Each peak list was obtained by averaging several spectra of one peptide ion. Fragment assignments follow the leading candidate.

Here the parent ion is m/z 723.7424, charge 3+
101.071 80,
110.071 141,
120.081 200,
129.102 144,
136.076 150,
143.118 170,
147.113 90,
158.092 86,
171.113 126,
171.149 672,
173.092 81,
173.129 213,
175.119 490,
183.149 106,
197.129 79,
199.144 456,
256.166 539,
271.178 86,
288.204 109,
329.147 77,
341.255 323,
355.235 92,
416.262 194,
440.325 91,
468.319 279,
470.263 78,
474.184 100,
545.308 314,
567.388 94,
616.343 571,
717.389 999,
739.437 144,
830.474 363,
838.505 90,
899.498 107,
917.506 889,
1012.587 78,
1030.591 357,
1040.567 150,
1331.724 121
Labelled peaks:
ion	m/z
y1 +R	175.119
y2 +I	288.204
y3 +Q	416.262
y4 +E	545.308
y5 +A	616.343
y6 +T	717.389
y7 +L	830.474
y8 +S	917.506
y9 +L	1030.591
y12 +SDV	1331.724
b2 +VV	199.144
b3 +G	256.166
b5 +IV	468.319
b6 +V	567.388
b8 +DG	739.437
b9 +V	838.505
b11 +SD	1040.567
y1-NH3	158.092
y2-NH3	271.178
y8-H2O	899.498
y9-H2O	1012.587
a2	171.149
a5	440.325
int. GI-CO	143.118
int. GI	171.113
int. TA	173.092
int. AEQ	329.147
Q immonium	101.071
Possible identities:
- VVGIVVDGVSDVLSLTAEQIR [secure, 99%]
Calculated monoisotopic mass: 2168.2052 Da
Explained intensity: 82%
Bonds covered: 16 of 20
Protein match: Chemotaxis protein CheW (cheW, P0A964)
Location: 97-117
Organism: Escherichia coli
Residues whose order the peaks leave open: I4-V5, D7-G8, S10-D11

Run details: Species: Escherichia coli. These are HCD spectra.